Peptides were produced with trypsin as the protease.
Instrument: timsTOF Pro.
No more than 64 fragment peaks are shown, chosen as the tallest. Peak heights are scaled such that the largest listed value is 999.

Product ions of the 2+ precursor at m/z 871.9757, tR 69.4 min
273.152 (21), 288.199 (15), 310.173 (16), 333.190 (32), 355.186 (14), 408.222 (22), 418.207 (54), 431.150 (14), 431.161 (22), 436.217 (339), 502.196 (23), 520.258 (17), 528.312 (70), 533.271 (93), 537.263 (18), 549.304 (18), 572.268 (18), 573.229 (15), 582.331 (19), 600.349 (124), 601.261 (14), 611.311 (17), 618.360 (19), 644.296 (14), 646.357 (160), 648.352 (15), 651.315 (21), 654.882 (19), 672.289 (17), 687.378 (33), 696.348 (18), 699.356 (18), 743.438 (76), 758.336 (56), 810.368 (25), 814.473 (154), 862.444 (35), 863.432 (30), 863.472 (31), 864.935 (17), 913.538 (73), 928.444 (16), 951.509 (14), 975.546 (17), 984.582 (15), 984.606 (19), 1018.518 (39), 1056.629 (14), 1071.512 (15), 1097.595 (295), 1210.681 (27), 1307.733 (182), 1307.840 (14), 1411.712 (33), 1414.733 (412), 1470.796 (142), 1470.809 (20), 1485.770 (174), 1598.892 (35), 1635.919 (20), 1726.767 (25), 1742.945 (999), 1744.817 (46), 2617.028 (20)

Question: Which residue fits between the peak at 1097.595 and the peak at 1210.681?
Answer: Observed difference: 113.086. Matching residue: leucine or isoleucine (L/I). Residue mass: 113.084.

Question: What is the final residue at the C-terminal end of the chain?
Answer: Lysine (K).

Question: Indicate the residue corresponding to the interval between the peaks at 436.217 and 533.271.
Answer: Here the gap is 97.054, a match for proline (P) with its residue mass of 97.053.

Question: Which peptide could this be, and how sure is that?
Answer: SGKYPIPEIASPGIWK
How sure: 0.99

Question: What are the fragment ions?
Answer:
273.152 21 b3
288.199 15 n/a
310.173 16 n/a
333.190 32 y2
355.186 14 n/a
408.222 22 a4
418.207 54 b4-H2O
431.150 14 n/a
431.161 22 n/a
436.217 339 b4
502.196 23 n/a
520.258 17 n/a
528.312 70 n/a
533.271 93 b5
537.263 18 n/a
549.304 18 y10(2+)
572.268 18 n/a
573.229 15 n/a
582.331 19 n/a
600.349 124 y5
601.261 14 n/a
611.311 17 n/a
618.360 19 a6
644.296 14 n/a
646.357 160 b6
648.352 15 n/a
651.315 21 n/a
654.882 19 n/a
672.289 17 n/a
687.378 33 y6
696.348 18 n/a
699.356 18 n/a
743.438 76 n/a
758.336 56 n/a
810.368 25 n/a
814.473 154 n/a
862.444 35 n/a
863.432 30 n/a
863.472 31 n/a
864.935 17 n/a
913.538 73 n/a
928.444 16 n/a
951.509 14 n/a
975.546 17 n/a
984.582 15 n/a
984.606 19 n/a
1018.518 39 n/a
1056.629 14 n/a
1071.512 15 n/a
1097.595 295 y10
1210.681 27 y11
1307.733 182 y12
1307.840 14 n/a
1411.712 33 n/a
1414.733 412 n/a
1470.796 142 y13
1470.809 20 n/a
1485.770 174 n/a
1598.892 35 y14
1635.919 20 n/a
1726.767 25 n/a
1742.945 999 parent
1744.817 46 n/a
2617.028 20 n/a

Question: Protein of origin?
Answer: Complement component c3a, duplicate 5 (A0A8C2CA72, Cyprinus carpio), residues 201 to 216 (other genes whose proteins hold it: 23).

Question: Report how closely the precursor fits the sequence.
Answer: -2.0 ppm, based on a calculated m/z of 871.9774.

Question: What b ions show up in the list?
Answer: b3, b4, b5 and b6.

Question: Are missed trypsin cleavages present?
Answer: The chain stayed uncut after K3, which makes 1.